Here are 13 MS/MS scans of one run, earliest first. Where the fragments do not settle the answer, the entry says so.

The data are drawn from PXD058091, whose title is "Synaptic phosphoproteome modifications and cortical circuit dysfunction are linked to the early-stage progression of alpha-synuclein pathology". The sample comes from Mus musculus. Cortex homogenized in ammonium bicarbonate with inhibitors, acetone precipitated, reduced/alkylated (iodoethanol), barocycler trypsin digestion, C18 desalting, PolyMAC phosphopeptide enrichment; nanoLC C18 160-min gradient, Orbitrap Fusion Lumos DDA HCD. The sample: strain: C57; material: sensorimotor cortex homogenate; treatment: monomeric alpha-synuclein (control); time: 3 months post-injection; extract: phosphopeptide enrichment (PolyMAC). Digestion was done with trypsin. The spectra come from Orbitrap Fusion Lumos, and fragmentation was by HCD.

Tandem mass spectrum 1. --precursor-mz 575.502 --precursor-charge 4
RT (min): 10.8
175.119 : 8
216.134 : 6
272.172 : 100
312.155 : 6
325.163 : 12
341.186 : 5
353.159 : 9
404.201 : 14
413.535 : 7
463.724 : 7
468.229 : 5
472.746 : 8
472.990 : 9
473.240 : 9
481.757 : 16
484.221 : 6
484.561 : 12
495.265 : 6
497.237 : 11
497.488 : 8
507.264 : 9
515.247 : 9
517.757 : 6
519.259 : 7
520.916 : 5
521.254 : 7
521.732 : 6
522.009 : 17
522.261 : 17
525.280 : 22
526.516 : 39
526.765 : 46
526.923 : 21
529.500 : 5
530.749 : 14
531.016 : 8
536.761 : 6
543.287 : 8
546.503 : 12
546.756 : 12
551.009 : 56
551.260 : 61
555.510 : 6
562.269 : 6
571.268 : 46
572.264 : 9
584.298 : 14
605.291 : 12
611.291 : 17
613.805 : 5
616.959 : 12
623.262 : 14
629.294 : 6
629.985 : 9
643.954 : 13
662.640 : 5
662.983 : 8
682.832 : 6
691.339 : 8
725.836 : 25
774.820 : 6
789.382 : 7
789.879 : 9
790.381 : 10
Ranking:
- SGAHGGRPGSAHS(ph)PPDKPSS(ph)PR - moderate, 80%
- SGAHGGRPGSAHS(ph)PPDKPS(ph)SPR - very weak, 10%
Species: Mus musculus
Peak assignments under the best match: y1+ = 175.119 | y2+ = 272.172 | b7++ = 312.155 | a4+ = 325.163 | internal PDK = 341.186 | b4+ = 353.159 | b11++ = 468.229 | y9-H3PO4++ = 481.757 | y9-H2O++ = 521.732 | y5-H3PO4+ = 525.280 | y9++ = 530.749 | b12++ = 536.761 | precursor-H3PO4++++ = 551.009 | precursor-H3PO4++++ iso1 = 551.260 | b13-H3PO4++ = 571.268 | b7-H2O+ = 605.291 | y5+ = 623.262 | b16-H3PO4++ = 725.836 | b16++ = 774.820 | b17-H3PO4++ = 789.879 | b17-H3PO4++ iso1 = 790.381

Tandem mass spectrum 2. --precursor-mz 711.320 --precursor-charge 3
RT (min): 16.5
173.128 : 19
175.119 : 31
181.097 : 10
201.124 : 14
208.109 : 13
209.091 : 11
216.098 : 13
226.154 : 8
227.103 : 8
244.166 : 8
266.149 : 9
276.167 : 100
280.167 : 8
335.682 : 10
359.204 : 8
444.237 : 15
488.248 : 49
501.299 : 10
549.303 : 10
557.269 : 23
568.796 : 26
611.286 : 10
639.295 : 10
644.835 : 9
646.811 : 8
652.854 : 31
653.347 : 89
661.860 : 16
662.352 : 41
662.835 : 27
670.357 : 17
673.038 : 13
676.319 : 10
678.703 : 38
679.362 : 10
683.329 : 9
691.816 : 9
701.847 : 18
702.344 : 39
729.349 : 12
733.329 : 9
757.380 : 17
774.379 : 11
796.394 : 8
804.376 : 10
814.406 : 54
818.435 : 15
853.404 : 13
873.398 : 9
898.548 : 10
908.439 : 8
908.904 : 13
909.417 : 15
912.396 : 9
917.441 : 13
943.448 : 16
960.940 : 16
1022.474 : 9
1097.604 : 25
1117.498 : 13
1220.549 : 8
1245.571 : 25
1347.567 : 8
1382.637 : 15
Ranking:
- LSQSVHHGASSEGSLS(ph)PDTR - very strong, 99%
Calculated monoisotopic mass: 2130.9331 Da; Bonds covered: 6 of 19; Species: Mus musculus
Peak assignments: a2+ = 173.128 | y1+ = 175.119 | b2+ = 201.124 | internal SQ = 216.098 | y2+ = 276.167 | y6-H3PO4++ = 335.682 | y4+ = 488.248 | y5-H3PO4+ = 557.269 | b13++ = 639.295 | y6-H3PO4+ = 670.357 | y14-H3PO4++ = 691.816 | y7-H3PO4+ = 757.380 | y8-H3PO4+ = 814.406 | y17-H3PO4++ = 853.404 | y8+ = 912.396 | y9-H3PO4+ = 943.448 | y19-H3PO4++ = 960.940 | y11-H3PO4+ = 1117.498 | b12+ = 1220.549 | y13-H3PO4+ = 1245.571 | y14-H3PO4+ = 1382.637

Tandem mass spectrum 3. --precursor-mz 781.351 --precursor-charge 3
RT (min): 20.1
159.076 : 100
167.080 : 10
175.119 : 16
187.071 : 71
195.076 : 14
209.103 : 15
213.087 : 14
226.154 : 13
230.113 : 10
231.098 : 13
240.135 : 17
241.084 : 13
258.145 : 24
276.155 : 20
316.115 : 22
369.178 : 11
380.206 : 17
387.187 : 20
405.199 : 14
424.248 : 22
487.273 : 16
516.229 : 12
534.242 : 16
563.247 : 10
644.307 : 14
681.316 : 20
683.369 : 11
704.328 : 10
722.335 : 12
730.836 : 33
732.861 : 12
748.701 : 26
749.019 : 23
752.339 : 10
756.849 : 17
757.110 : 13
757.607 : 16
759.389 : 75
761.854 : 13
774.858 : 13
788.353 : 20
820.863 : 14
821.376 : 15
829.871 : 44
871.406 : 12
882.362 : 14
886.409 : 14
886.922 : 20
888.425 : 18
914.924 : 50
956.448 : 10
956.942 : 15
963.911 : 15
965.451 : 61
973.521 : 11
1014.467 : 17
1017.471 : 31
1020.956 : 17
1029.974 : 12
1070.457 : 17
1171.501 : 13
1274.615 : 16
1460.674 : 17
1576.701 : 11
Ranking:
- HADGEKEDQFNGS(ph)PPRPQPR - strong, 90%
Calculated monoisotopic mass: 2341.0237 Da; Bonds covered: 5 of 19; Species: Mus musculus
Peak assignments: y1+ = 175.119 | b2+ = 209.103 | y7++ = 424.248 | y9-H3PO4++ = 487.273 | y12-NH3++ = 722.335 | y12++ = 730.836 | y13++ = 788.353 | b8+ = 882.362 | y9-H3PO4+ = 973.521 | y12+ = 1460.674

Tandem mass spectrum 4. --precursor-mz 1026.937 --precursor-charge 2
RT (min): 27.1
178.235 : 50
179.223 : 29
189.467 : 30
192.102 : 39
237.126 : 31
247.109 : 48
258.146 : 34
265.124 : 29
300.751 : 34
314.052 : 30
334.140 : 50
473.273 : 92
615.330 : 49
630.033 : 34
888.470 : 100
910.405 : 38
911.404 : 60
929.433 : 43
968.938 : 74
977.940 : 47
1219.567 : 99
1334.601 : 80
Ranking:
- YTS(ph)SSLDSEDC(cam)RVPTQK - weak, 50%
- YTSS(ph)SLDSEDC(cam)RVPTQK - very weak, 15%
- YT(ph)SSSLDSEDC(cam)RVPTQK - very weak, 10%
- YTSSS(ph)LDSEDC(cam)RVPTQK - very weak, 10%
Species: Mus musculus
Peak assignments under the best match: a2+ = 237.126 | b2-H2O+ = 247.109 | y2-NH3+ = 258.146 | b3-H3PO4+ = 334.140 | y4+ = 473.273 | y7+ = 888.470 | precursor-H3PO4++ = 977.940 | y10+ = 1219.567 | y11+ = 1334.601

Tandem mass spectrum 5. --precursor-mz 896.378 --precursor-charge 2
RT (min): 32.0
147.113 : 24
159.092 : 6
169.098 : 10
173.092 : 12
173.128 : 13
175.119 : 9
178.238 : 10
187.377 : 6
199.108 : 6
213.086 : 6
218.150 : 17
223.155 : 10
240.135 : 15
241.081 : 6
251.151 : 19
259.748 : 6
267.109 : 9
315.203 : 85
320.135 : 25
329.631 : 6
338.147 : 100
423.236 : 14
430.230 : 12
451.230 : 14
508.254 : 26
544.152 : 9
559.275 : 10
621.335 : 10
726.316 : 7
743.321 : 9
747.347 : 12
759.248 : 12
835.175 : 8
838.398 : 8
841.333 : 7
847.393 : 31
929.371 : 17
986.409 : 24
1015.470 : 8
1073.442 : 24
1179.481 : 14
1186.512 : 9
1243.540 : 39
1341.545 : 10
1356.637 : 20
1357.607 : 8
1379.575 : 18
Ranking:
- AEHLGLSGADS(ph)DEDPAK - very strong, 98%
Calculated monoisotopic mass: 1790.7360 Da; Bonds covered: 9 of 16; Species: Mus musculus
Peak assignments: y1+ = 147.113 | internal PA = 169.098 | a2+ = 173.092 | internal DP = 213.086 | y2+ = 218.150 | internal HL-CO = 223.155 | internal HL = 251.151 | internal EH = 267.109 | y3+ = 315.203 | b3-H2O+ = 320.135 | b3+ = 338.147 | a4+ = 423.236 | y4+ = 430.230 | b4+ = 451.230 | b5+ = 508.254 | y5+ = 559.275 | b6+ = 621.335 | y7-H3PO4+ = 743.321 | y15-H3PO4++ = 747.347 | precursor-H3PO4++ = 847.393 | y10-H3PO4+ = 986.409 | y11-H3PO4+ = 1073.442 | y12-H3PO4+ = 1186.512 | y13-H3PO4+ = 1243.540 | y14-H3PO4+ = 1356.637 | b14-H3PO4+ = 1379.575

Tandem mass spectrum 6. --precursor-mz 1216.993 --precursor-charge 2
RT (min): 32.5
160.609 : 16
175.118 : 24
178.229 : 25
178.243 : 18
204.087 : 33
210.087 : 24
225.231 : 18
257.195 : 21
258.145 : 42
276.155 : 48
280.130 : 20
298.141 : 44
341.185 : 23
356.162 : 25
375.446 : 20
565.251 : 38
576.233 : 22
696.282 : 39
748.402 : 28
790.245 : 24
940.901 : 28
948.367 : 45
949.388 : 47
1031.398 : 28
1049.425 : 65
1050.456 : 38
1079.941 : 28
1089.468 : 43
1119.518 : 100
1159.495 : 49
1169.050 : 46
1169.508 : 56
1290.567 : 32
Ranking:
- AS(ph)SIDSASNTELQTHDMSSDEK - very weak, 25%
- ASS(ph)IDSASNTELQTHDMSSDEK - very weak, 20%
- ASSIDS(ph)ASNTELQTHDMSSDEK - very weak, 20%
- ASSIDSAS(ph)NTELQTHDMSSDEK - very weak, 15%
- another sequence or form - very weak, 20%
Peak assignments under the best match: y2-H2O+ = 258.145 | y2+ = 276.155 | b4-H3PO4+ = 341.185 | y5+ = 565.251 | y6+ = 696.282 | y8+ = 948.367 | y9-H2O+ = 1031.398 | y9+ = 1049.425 | y20-NH3++ = 1089.468 | y11+ = 1290.567

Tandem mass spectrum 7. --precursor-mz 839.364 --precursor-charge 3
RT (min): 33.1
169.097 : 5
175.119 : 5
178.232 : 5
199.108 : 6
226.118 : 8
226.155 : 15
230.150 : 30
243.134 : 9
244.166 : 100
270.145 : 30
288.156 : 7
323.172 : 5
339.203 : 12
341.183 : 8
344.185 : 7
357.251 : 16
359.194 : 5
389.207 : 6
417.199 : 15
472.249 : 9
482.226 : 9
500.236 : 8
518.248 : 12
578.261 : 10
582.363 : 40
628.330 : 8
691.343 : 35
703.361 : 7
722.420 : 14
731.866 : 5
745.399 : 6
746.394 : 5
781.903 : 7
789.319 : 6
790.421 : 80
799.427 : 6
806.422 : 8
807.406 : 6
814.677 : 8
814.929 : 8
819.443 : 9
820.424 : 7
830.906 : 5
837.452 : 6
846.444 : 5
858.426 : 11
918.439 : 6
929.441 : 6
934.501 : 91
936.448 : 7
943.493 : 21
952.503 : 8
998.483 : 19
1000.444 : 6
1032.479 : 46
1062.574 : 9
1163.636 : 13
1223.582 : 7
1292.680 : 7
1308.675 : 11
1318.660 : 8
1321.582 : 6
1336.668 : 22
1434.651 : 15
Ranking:
- AAPTTSSSSSPPS(ph)PAS(ph)PTSLNQGAR - very weak, 15%
- AAPTTSSSSS(ph)PPSPAS(ph)PTSLNQGAR - very weak, 10%
- AAPTTSSSSS(ph)PPS(ph)PASPTSLNQGAR - very weak, 5%
- another sequence or form - moderate, 70%
Peak assignments under the best match: y1+ = 175.119 | b4-H2O+ = 323.172 | b4+ = 341.183 | y9++ = 472.249 | y7+ = 745.399 | y8+ = 846.444 | y9+ = 943.493

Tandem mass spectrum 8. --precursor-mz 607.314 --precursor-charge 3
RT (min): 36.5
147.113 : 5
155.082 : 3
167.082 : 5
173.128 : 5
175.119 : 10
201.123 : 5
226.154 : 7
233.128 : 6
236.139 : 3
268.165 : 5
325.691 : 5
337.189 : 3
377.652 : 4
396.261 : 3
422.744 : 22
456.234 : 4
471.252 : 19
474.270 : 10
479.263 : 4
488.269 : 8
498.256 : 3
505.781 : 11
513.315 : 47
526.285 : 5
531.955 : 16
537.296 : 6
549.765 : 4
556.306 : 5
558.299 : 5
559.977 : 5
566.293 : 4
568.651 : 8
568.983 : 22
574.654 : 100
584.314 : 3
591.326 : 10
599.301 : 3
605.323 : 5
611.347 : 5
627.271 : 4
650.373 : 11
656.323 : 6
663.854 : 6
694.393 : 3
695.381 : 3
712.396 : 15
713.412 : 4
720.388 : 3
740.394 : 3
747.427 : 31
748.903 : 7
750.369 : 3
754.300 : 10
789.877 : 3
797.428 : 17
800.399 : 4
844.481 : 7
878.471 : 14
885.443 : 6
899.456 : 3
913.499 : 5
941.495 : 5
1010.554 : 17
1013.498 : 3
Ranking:
- KPGLSQTPS(ph)PPHPQLR - very strong, 99%
Calculated monoisotopic mass: 1818.9142 Da; Bonds covered: 9 of 15; Species: Mus musculus
Peak assignments: internal PG = 155.082 | internal LS-CO = 173.128 | y1+ = 175.119 | internal LS = 201.123 | b2+ = 226.154 | internal PGL = 268.165 | y5++ = 325.691 | b4+ = 396.261 | y7++ = 422.744 | b10-H3PO4++ = 488.269 | y9-H3PO4++ = 505.781 | y4+ = 513.315 | y10-H3PO4++ = 556.306 | precursor-H3PO4+++ = 574.654 | b12-H3PO4++ = 605.323 | b6+ = 611.347 | y5+ = 650.373 | y12-H3PO4++ = 663.854 | b7-H2O+ = 694.393 | b7+ = 712.396 | y13-H3PO4++ = 720.388 | y6+ = 747.427 | y14-H3PO4++ = 748.903 | y15-H3PO4++ = 797.428 | y7+ = 844.481 | b9-H3PO4+ = 878.471 | y8-H3PO4+ = 913.499 | y9-H3PO4+ = 1010.554

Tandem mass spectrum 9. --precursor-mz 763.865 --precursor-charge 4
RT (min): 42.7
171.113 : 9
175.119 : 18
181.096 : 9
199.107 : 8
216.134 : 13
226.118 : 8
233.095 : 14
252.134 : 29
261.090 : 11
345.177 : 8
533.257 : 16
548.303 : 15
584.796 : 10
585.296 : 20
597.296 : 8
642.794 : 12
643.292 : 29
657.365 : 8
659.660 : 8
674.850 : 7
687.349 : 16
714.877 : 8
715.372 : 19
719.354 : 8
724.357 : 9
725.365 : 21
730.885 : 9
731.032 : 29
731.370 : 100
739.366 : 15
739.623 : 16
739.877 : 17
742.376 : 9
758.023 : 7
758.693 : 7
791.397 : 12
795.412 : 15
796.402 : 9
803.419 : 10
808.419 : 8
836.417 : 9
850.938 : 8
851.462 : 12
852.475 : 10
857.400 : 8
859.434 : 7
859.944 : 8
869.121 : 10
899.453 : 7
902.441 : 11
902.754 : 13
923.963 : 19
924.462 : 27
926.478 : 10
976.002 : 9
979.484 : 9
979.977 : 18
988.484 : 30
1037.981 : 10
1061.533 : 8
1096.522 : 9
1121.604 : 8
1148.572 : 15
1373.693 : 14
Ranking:
- T(ph)PALS(ph)PQRPLTTQQPQSGTLKEPDSSK - weak, 40%
- TPALS(ph)PQRPLT(ph)TQQPQSGTLKEPDSSK - very weak, 15%
- TPALS(ph)PQRPLTT(ph)QQPQSGTLKEPDSSK - very weak, 15%
- TPALSPQRPLT(ph)T(ph)QQPQSGTLKEPDSSK - very weak, 10%
- another sequence or form - very weak, 20%
Peak assignments under the best match: b2-H3PO4+ = 181.096 | y2-H2O+ = 216.134 | b3-H3PO4+ = 252.134 | y5+ = 533.257 | y13++ = 687.349 | precursor-H3PO4++++ = 739.366 | precursor-H3PO4++++ iso1 = 739.623 | precursor-H3PO4++++ iso2 = 739.877 | y14-H2O++ = 742.376 | b14-H3PO4++ = 791.397 | y22+++ = 808.419 | y10+ = 1061.533 | y11+ = 1148.572 | y13+ = 1373.693

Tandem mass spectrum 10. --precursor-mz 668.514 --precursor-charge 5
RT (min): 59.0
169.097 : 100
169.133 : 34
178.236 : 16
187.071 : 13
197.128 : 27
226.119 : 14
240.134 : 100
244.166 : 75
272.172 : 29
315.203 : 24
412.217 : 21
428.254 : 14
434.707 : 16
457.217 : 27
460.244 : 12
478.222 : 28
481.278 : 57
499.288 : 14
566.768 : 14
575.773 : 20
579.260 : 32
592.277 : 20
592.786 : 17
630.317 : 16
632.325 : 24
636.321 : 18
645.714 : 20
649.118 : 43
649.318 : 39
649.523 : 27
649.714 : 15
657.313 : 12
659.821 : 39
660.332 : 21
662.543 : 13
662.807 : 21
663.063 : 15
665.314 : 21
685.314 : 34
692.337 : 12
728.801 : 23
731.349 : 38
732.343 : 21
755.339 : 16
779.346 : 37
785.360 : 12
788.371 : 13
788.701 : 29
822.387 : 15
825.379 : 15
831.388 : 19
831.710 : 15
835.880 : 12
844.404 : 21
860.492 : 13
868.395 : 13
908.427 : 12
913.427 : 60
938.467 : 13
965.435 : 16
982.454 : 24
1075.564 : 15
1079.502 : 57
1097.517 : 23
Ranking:
- RPFTNDHSLDEGMGLVHSNTATEHIPS(ph)PAK - strong, 85%
- another sequence or form - very weak, 15%
Calculated monoisotopic mass: 3337.5187 Da; Bonds covered: 12 of 29; Species: Mus musculus
Peak assignments: y3+ = 315.203 | b7++ = 434.707 | b12+++ = 457.217 | b8++ = 478.222 | y5-H3PO4+ = 481.278 | y5+ = 579.260 | b10++ = 592.277 | y18+++ = 657.313 | b18+++ = 665.314 | b12++ = 685.314 | y6+ = 692.337 | b6+ = 731.349 | b14++ = 779.346 | y14++ = 785.360 | b15++ = 835.880 | b7+ = 868.395

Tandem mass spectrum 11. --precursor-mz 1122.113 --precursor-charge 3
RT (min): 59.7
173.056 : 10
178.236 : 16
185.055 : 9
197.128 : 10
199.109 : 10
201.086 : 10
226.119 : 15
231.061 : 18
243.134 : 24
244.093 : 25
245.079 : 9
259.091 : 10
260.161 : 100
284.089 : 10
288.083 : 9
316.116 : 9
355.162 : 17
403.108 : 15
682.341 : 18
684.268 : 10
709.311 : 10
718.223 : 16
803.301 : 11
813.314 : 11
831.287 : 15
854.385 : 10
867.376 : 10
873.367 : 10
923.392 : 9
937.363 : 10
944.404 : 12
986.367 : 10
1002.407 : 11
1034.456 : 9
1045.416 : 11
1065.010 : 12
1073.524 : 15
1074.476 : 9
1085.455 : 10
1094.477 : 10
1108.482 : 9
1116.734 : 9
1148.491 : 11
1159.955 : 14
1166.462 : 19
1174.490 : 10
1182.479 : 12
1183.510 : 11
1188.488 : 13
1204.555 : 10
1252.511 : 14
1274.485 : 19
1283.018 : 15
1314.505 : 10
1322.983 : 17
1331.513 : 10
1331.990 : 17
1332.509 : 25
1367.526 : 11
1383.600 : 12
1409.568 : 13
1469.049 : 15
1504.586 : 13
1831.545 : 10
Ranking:
- DDGDEEGLLTHSEEELEHS(ph)QDTDAEDGALQ - weak, 40%
- DDGDEEGLLTHS(ph)EEELEHSQDTDAEDGALQ - very weak, 35%
- DDGDEEGLLTHSEEELEHSQDT(ph)DAEDGALQ - very weak, 10%
- another sequence or form - very weak, 15%
Species: Mus musculus
Peak assignments under the best match: b2+ = 231.061 | y2-NH3+ = 243.134 | internal DGA = 244.093 | y2+ = 260.161 | b3+ = 288.083 | internal EEG = 316.116 | b4+ = 403.108 | b7+ = 718.223 | a8+ = 803.301 | b8+ = 831.287 | b10+ = 1045.416 | b21-H3PO4++ = 1174.490 | b11+ = 1182.479 | b23-NH3++ = 1322.983 | b23++ = 1331.513

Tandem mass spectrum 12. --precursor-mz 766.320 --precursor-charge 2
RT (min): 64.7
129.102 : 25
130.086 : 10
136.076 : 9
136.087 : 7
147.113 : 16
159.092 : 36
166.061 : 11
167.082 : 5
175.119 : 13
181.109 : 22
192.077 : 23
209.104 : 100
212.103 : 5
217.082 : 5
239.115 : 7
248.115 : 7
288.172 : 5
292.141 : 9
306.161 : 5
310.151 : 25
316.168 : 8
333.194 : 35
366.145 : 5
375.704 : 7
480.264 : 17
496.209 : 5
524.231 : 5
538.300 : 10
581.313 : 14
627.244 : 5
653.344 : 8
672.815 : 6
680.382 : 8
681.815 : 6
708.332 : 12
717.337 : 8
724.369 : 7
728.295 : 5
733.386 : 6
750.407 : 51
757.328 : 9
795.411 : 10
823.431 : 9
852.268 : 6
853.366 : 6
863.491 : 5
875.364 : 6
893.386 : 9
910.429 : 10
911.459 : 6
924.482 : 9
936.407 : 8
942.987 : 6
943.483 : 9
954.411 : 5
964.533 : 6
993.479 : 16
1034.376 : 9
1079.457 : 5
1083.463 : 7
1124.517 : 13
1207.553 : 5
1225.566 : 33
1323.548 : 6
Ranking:
- AHTMT(ph)DDVTFWK - very strong, 99%
Calculated monoisotopic mass: 1530.6214 Da; Bonds covered: 9 of 11
Peak assignments: y1-H2O+ = 129.102 | y1-NH3+ = 130.086 | y1+ = 147.113 | immonium W = 159.092 | a2+ = 181.109 | b2+ = 209.104 | internal HT = 239.115 | b3-H2O+ = 292.141 | b3+ = 310.151 | y2-NH3+ = 316.168 | y2+ = 333.194 | y3+ = 480.264 | b5-H3PO4+ = 524.231 | y4+ = 581.313 | y5+ = 680.382 | y11-H3PO4++ = 681.815 | precursor-H3PO4++ = 717.337 | precursor-H2O++ = 757.328 | y6+ = 795.411 | b7+ = 852.268 | b8-H3PO4+ = 853.366 | y7+ = 910.429 | b9-H3PO4+ = 954.411 | y8-H3PO4+ = 993.479 | b9-H2O+ = 1034.376 | y9-H3PO4+ = 1124.517 | y10-H3PO4+ = 1225.566 | y10+ = 1323.548

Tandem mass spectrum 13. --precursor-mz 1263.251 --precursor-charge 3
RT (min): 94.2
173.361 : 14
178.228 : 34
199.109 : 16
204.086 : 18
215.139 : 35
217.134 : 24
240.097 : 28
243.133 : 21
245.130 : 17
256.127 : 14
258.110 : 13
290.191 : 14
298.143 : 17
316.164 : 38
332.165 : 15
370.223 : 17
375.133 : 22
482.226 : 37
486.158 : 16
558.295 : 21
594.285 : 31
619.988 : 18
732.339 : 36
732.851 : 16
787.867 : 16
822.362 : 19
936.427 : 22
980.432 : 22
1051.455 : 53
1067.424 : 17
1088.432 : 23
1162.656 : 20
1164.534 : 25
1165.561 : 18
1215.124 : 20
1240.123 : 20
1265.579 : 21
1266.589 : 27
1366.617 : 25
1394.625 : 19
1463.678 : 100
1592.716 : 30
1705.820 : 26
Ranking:
- ELEQMDVS(ph)SEVNIVNPFALEPTTLDNEDSDTKK - weak, 50%
- ELEQMDVSS(ph)EVNIVNPFALEPTTLDNEDSDTKK - weak, 40%
Species: Mus musculus
Peak assignments under the best match: internal PT = 199.109 | a2+ = 215.139 | internal PF-CO = 217.134 | internal EQ-H2O = 240.097 | b2+ = 243.133 | internal PF = 245.130 | internal EQ = 258.110 | internal PFA = 316.164 | internal QMD = 375.133 | b4-H2O+ = 482.226 | y13++ = 732.339 | y14-H2O++ = 787.867 | y8+ = 936.427 | y9+ = 1051.455 | y10+ = 1164.534 | y21-NH3++ = 1165.561 | y11+ = 1265.579 | y11+ iso1 = 1266.589 | y12+ = 1366.617 | y13+ = 1463.678 | y14+ = 1592.716 | y15+ = 1705.820